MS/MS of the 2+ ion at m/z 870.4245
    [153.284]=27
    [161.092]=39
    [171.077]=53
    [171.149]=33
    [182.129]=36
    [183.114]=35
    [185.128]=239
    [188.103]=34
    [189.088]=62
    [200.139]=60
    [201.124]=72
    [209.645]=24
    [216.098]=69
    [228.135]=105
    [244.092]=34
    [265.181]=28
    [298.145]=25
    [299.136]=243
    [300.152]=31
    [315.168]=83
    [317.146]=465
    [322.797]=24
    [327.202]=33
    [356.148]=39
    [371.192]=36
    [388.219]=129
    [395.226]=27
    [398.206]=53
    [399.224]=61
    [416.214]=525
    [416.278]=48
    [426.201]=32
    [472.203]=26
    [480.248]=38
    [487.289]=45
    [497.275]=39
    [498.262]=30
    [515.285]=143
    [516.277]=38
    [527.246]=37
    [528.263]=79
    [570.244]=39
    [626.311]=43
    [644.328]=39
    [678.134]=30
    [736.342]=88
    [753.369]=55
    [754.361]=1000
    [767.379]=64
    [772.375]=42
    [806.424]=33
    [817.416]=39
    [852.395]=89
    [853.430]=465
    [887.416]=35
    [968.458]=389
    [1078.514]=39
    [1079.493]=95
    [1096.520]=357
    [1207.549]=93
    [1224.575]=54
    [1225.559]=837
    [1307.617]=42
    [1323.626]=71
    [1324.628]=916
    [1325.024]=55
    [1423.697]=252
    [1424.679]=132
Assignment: TSQVVEQDVPEEVDR(+10)
Match confidence: 0.99
Molecular formula: C65[13C]6H116N16[15N]4O30; Precursor error: +5.5 ppm; Backbone bonds with an ion: 12 of 14; Species: Homo sapiens; Neutral mass: 1738.834 Da
Annotation: a2 at 161.092, b2-H2O at 171.077, y1 at 185.128, int SQ-CO at 188.103, b2 at 189.088, int QV-CO at 200.139, int SQ at 216.098, int QV at 228.135, int QD at 244.092, b3-H2O at 299.136, y2 at 300.152, int SQV at 315.168, b3 at 317.146, int QVV at 327.202, int PEE at 356.148, a4 at 388.219, b4-H2O at 398.206, y3 at 399.224, b4 at 416.214, int VEQD at 472.203, a5 at 487.289, b5-H2O at 497.275, b5-NH3 at 498.262, b5 at 515.285, y4 at 528.263, int PEEVD at 570.244, b6-H2O at 626.311, b6 at 644.328, y6-H2O at 736.342, y6 at 754.361, y13-H2O++ at 767.379, b7 at 772.375, y7 at 853.430, b8 at 887.416, y8 at 968.458, y9-H2O at 1078.514, y9-NH3 at 1079.493, y9 at 1096.520, y10-H2O at 1207.549, y10 at 1225.559, y11-NH3 at 1307.617, b12-H2O at 1323.626, y11 at 1324.628, y12 at 1423.697

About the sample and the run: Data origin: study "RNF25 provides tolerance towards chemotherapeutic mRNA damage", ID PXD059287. Derived from Homo sapiens. The sample: strain: HAP1; material: cells; dose: 5 µM; time: 4 hours; extract: diGly (ubiquitin remnant) peptide enrichment. The enzyme used for digestion was trypsin. MS instrument: Q Exactive Plus | fragmentation: HCD.